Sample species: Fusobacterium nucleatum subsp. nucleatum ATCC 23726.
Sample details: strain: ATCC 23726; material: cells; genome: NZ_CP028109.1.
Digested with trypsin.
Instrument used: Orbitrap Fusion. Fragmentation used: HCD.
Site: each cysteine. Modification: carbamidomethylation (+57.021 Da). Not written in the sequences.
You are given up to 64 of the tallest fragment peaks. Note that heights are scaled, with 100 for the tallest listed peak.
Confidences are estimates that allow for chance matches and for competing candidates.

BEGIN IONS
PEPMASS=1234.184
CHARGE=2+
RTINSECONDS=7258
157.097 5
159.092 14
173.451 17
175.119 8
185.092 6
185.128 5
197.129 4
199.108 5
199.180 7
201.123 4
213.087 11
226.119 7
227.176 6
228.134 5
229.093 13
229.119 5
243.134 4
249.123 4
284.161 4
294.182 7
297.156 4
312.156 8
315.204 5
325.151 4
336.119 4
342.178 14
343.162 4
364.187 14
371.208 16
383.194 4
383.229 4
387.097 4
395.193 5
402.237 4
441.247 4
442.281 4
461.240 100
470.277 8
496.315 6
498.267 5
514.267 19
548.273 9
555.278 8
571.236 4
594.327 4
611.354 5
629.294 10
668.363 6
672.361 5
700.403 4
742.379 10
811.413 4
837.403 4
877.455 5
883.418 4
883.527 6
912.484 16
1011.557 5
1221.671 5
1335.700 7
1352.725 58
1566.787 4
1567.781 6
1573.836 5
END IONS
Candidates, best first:
1) ILPDVTAAIINGNYALQANLSPAK (0.60)
2) other (0.40)
Neutral mass: 2466.353 Da
Interpreted peaks:
199.180,a2
201.123,y2-17
227.176,b2
315.204,y3
402.237,y4
611.354,y6-18
700.403,y7
1573.836,y15